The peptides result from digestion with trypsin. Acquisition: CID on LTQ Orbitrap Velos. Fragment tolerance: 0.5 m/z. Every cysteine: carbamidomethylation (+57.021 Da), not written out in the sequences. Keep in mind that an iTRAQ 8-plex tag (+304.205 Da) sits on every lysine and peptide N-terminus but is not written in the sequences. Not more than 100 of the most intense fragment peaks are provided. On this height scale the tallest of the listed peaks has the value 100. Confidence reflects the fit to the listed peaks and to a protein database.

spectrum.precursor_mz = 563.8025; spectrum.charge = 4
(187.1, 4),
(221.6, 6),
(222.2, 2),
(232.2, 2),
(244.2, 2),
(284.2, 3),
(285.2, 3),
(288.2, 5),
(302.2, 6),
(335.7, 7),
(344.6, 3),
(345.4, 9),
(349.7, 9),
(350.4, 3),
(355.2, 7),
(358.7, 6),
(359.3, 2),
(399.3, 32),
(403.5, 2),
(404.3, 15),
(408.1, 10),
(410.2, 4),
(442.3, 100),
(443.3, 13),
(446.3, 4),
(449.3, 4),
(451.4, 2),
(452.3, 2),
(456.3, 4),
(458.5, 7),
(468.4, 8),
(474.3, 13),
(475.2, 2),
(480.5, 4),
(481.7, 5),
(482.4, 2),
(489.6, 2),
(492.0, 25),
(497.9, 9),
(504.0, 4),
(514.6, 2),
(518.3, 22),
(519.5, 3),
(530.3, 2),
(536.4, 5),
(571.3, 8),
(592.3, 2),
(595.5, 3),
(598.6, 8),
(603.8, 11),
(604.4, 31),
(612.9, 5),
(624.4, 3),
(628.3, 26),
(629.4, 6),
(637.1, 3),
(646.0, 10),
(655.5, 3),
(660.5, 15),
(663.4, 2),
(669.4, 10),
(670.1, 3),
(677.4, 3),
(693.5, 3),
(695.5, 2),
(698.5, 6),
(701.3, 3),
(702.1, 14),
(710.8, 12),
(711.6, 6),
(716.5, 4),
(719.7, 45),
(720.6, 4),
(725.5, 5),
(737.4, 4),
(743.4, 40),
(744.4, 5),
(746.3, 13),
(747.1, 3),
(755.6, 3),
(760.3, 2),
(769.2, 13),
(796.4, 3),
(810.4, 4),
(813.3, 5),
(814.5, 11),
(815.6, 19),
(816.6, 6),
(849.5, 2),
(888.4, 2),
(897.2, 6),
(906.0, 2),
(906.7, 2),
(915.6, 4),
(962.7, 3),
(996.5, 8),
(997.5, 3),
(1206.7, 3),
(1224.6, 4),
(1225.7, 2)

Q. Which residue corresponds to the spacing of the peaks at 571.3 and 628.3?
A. Delta = 57.0; match: glycine (G) (residue mass 57.0).

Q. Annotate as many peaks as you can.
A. 232.2 (y2), 345.4 (y3), 442.3 (y4), 571.3 (y5), 628.3 (y6), 743.4 (y7), 814.5 (y8), 915.6 (y9), 646.0 (y12^2), 719.7 (y13^2), 769.2 (y14^2), 404.3 (b1), 518.3 (b2), 716.5 (b4), 815.6 (b5), 962.7 (b6), 669.4 (b9^2), 906.0 (b14^2), 796.4 (y8-18), 698.5 (b4-18), 1206.7 (b8-18), 660.5 (b9-18^2), 443.3 (y4 13C), 629.4 (y6 13C), 744.4 (y7 13C), 816.6 (b5 13C)

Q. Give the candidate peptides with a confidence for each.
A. VNPTVFFDITADGEPLGR
P(correct): 0.99

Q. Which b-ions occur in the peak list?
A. b1, b2, b4, b5, b6, b9 and b14.

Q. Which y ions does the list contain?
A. y2, y3, y4, y5, y6, y7, y8, y9, y12, y13 and y14.